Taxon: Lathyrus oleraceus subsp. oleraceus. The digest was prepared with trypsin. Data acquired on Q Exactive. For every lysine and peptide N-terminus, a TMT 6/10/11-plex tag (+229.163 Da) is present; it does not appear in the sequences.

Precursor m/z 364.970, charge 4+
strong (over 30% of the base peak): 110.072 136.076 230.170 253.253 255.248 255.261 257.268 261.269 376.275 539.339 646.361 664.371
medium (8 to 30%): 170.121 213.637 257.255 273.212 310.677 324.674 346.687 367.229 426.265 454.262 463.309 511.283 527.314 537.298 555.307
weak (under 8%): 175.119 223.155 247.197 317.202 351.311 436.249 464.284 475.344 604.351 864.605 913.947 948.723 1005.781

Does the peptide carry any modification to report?
Negative.

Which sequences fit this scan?
SHTHLIYK [highly likely, 90%]

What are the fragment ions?
  110.072 Imm-H
  376.275 y1
  230.170 tag ion
  136.076 Imm-Y
  539.339 y2
  555.307 b3
  537.298 b3-H2O
  346.687 b4^2+
  454.262 b2
  426.265 a2
  527.314 a3
  317.202 b1
  436.249 b2-H2O

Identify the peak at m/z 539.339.
The ion y2 gives the peak at m/z 539.339; it corresponds to the last 2 residues (YK), charge 1+.